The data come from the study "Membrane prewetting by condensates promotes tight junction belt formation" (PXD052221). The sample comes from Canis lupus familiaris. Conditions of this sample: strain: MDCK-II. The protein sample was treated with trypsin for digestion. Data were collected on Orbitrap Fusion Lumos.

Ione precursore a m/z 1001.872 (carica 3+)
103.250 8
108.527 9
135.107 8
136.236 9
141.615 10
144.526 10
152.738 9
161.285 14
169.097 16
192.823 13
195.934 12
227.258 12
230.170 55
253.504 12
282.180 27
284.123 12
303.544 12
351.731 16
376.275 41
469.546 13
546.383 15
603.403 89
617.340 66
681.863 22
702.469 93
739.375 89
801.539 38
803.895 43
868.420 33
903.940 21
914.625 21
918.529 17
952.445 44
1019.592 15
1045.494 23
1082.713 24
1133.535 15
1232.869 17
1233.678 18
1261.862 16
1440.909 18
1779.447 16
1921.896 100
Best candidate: [+229.1629]-K[+229.1629]DSETVDEDEEADPALVVGAVK[+229.1629]
Est. probability: 0.99
Could also be: nothing close
Chemical formula: C121[13C]12H218N27[15N]3O47; Calculated mass: 3002.5904 Da; Share of listed intensity explained: 71%; Cleavages seen: 14 of 21; Protein: Protein RRP5 homolog (PDCD11, A0A8P0SFM0); Organism: Canis lupus; Order not fixed by the main ion series: K1-D2, S3-E4, T5-D7, P14-A15, A20-V21
Fragment assignments: 169.097 int. PA; 230.170 cleaved tag; 282.180 int. PAL; 284.123 int. ADP; 351.731 b2^2+; 376.275 y1; 546.383 y3; 603.403 y4; 617.340 b7^2+; 681.863 b8^2+; 739.375 b9^2+; 801.539 y6; 803.895 b10^2+; 868.420 b11^2+; 903.940 b12^2+; 914.625 y7; 918.529 b4; 952.445 b13-H2O^2+; 1045.494 b15^2+; 1082.713 y9; 1233.678 b7; 1921.896 b13